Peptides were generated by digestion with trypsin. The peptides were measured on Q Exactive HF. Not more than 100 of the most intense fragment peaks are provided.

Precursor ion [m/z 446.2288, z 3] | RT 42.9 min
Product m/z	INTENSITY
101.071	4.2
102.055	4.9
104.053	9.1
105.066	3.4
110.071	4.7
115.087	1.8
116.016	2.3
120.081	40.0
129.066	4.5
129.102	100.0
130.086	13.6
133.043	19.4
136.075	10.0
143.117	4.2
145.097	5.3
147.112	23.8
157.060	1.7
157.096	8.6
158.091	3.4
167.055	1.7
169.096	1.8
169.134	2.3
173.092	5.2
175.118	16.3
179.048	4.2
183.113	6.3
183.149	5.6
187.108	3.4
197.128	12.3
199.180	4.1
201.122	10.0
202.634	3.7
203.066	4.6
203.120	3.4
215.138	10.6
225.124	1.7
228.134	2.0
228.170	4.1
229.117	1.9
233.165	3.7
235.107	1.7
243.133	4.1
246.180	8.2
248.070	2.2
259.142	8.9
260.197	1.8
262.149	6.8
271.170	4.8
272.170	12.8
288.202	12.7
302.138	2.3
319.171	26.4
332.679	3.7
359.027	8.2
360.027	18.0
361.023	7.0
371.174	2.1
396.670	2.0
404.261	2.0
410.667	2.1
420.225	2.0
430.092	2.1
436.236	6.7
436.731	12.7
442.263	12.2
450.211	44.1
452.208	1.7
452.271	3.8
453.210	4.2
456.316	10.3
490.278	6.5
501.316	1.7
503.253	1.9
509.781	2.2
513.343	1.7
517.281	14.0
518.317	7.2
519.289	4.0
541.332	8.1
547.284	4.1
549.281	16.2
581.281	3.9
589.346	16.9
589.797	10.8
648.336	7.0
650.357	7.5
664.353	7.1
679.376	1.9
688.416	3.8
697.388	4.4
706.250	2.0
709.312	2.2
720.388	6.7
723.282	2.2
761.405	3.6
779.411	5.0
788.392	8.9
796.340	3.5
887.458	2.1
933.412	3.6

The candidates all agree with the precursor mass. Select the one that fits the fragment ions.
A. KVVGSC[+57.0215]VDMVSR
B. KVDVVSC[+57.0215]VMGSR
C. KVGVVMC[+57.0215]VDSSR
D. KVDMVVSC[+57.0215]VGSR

Which one? B, KVDVVSC[+57.0215]VMGSR. Tally of matched b and y ions: 3 for A, 13 for B, 3 for C and 4 for D.

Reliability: almost certain
Annotated peaks: 175.118: y1; 262.149: y2; 319.171: y3; 450.211: y4; 549.281: y5; 709.312: y6; 796.340: y7; 228.170: b2; 442.263: b4; 541.332: b5; 271.170: b5++; 788.392: b7; 887.458: b8; 158.091: y1-NH3; 104.053: imm. M; 133.043: imm. C(cam)